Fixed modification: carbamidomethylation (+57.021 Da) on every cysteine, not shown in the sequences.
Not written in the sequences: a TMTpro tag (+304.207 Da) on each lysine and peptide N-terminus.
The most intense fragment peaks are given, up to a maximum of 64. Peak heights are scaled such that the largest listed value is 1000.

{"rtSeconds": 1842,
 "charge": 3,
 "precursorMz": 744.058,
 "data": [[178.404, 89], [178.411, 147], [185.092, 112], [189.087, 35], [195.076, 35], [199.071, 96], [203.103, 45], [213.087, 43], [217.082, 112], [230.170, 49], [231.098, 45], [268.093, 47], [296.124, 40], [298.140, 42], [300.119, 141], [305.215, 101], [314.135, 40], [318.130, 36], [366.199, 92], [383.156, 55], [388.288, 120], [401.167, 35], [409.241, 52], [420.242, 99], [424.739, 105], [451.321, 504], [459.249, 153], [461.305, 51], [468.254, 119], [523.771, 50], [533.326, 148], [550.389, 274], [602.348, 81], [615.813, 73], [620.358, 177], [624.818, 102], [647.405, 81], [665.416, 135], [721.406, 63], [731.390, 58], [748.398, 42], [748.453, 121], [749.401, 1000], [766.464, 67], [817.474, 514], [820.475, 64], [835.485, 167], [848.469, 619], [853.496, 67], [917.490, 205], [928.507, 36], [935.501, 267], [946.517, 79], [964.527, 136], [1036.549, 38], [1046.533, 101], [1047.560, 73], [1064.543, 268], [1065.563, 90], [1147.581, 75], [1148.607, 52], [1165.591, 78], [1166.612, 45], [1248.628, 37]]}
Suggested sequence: DLSEVSETTEST(-h2o)DVK (prob. 0.25) or DLSEVSETTE(-h2o)STDVK (prob. 0.25) or DLSEVSETTES(-h2o)TDVK (prob. 0.20) or DLSEVSETT(-h2o)ESTDVK (prob. 0.10)
The site of the modification is ambiguous.
Organism: Homo sapiens
What each peak is under the best match:
  185.09 internal TT-H2O
  189.09 internal SE-CO
  199.07 internal T(-h2o)D
  203.10 internal TT
  213.09 internal ET-H2O
  217.08 internal SE
  231.10 internal ET
  298.14 internal T(-h2o)DV
  300.12 internal EST(-h2o)
  305.22 cleaved tag
  318.13 internal SET
  401.17 internal TEST(-h2o)
  409.24 y5-H2O++
  420.24 b1+
  451.32 y1+
  533.33 b2+
  550.39 y2+
  602.35 b3-H2O+
  620.36 b3+
  647.41 y3-H2O+
  665.42 y3+
  721.41 a4+
  731.39 b4-H2O+
  748.45 y4+
  749.40 b4+
  817.47 y5-H2O+
  820.48 a5+
  835.49 y5+
  848.47 b5+
  917.49 b6-H2O+
  935.50 b6+
  946.52 y6-H2O+
  964.53 y6+
  1036.55 a7+
  1046.53 b7-H2O+
  1047.56 y7-H2O+
  1064.54 b7+
  1147.58 b8-H2O+
  1148.61 y8-H2O+
  1165.59 b8+
  1248.63 b9-H2O+

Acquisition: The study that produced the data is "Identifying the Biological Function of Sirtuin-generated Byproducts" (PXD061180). Organism(s): Homo sapiens. The sample: strain: HCT116; material: cell lysate; extract: soluble fraction after 48-58 °C heat gradient; multiplexed treatments: water control, O-acetyl-ADP-ribose, ADP-ribose, nicotinamide, NAD, AMP (1 mM each). The protease used was trypsin. Mass spectrometer: Orbitrap Fusion Lumos. Fragmentation method: HCD.